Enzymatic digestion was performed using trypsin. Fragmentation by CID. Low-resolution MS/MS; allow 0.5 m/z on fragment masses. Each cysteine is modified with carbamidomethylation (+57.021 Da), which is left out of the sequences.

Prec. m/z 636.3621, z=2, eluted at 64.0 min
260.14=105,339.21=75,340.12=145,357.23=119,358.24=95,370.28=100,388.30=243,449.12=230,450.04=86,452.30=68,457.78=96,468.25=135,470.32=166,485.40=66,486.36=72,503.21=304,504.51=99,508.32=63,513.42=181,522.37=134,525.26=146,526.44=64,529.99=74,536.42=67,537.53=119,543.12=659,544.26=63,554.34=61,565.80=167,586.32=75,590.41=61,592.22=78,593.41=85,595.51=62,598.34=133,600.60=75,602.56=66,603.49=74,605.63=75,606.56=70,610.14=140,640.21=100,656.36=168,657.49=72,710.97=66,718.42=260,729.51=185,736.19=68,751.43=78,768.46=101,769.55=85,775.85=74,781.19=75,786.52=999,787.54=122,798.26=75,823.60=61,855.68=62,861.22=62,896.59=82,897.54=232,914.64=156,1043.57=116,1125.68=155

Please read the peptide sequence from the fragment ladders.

For the precursor at m/z 636.3621 in charge state 2+, the neutral mass is 1270.710 Da.

y ions: C-terminus first, starting mass water plus a proton (19.018):
y2 260.14: +241.12 = a mass that would fit K/Q + L/I
y3 388.30: +128.16 = K/Q
y4 503.21: +114.91 = D
y6 729.51: +226.30 = a mass that would fit E + P, or L/I + L/I
y7 786.52: +57.01 = G
y8 914.64: +128.12 = K/Q
y9 1043.57: +128.93 = E
Difference between MH+ and the last y ion: 228.15 = a mass that would fit D + L/I, or E + V, or M + P, or N + N

b series read N-terminus first; origin at a proton (1.007):
b 543.12: +542.11 = an unread stretch
b 656.36: +113.24 = L/I
b 1125.68: +469.32 = an unread stretch
(MH+ - H2O) less the final b ion: 128.03 = K/Q

Across the two ladders, b 656.36 to the complement of y 503.21: 113.15 = L/I
Across the two ladders, b 1125.68 to the complement of y 260.14: 113.10 = L/I

That gives <228.15>E(K/Q)GLLD(K/Q)L(K/Q); these steps do not settle the rest. I and L are not distinguished.

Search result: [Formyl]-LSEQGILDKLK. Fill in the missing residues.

228.15: [Formyl]-LS, 228.111 by calculation
Peptide mass: 1270.713 Da (calculated).

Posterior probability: 0.90
Assignments: y2 260.14 | b3-H2O 340.12 | y3-H2O 370.28 | y3 388.30 | y8^2 457.78 | b4-H2O 468.25 | y4-H2O 485.40 | y4 503.21 | y9^2 522.37 | b5-H2O 525.26 | b5-H2O+i 526.44 | b5 543.12 | b5+i 544.26 | y10^2 565.80 | y5-H2O 598.34 | b6 656.36 | b6+i 657.49 | y6 729.51 | b7-H2O 751.43 | y7-H2O 768.46 | y7 786.52 | y7+i 787.54 | y8-H2O 896.59 | y8-NH3 897.54 | y8 914.64 | y9 1043.57 | b10 1125.68